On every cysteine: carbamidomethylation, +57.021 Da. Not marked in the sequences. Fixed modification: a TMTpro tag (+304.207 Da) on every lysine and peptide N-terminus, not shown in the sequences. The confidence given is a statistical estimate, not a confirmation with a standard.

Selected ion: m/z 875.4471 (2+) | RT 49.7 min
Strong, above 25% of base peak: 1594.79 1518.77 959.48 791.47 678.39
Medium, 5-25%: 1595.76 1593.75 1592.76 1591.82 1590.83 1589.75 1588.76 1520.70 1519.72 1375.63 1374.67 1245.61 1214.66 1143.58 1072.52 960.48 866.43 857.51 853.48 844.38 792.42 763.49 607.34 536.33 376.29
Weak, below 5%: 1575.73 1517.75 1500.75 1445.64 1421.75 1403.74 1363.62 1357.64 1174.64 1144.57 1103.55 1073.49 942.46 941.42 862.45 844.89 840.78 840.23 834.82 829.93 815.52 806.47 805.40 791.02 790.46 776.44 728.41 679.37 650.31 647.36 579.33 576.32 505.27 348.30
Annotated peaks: a1 at 348.30; b1 at 376.29; y5 at 505.27; b2 at 536.33; y6 at 576.32; a3 at 579.33; b3 at 607.34; y7 at 647.36; a4 at 650.31; b4 at 678.39; b4 iso1 at 679.37; a5 at 763.49; b5 at 791.47; b5 iso1 at 792.42; y9 at 805.40; y9 iso1 at 806.47; y10-H2O at 844.38; y10 at 862.45; precursor-H2O²⁺ at 866.43; y11-H2O at 941.42; y11 at 959.48; y11 iso1 at 960.48; y12 at 1072.52; y12 iso1 at 1073.49; b9 at 1103.55; y13 at 1143.58; y13 iso1 at 1144.57; b10 at 1174.64; y14 at 1214.66; b11 at 1245.61; y15-NH3 at 1357.64; y15 at 1374.67; y15 iso1 at 1375.63; b13 at 1403.74; b14-H2O at 1500.75; b14 at 1518.77; b14 iso1 at 1519.72; b15 at 1575.73
Matches:
- ACAALPGGTAAGTDGR (0.99)
Elemental formula: C65[13C]7H121N21[15N]2O25S
Calculated monoisotopic mass: 1748.8800 Da
Error: -0.2 ppm
From protein: Penicillin amidase (KY5_7669c, A0A291QME1)
Location: 580-595
Taxon: Streptomyces formicae
Order not shown by the fragments: G8-T9, G12-T13

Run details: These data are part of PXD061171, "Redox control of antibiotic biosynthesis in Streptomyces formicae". Species: Streptomyces formicae. Conditions of this sample: material: whole-cell biomass; medium: SFM agar; time: 5 days growth. enzyme=trypsin. Tandem mass spectra were obtained on Orbitrap Eclipse by means of CID fragmentation. Fragments were measured at unit resolution, so match them within 0.5 m/z.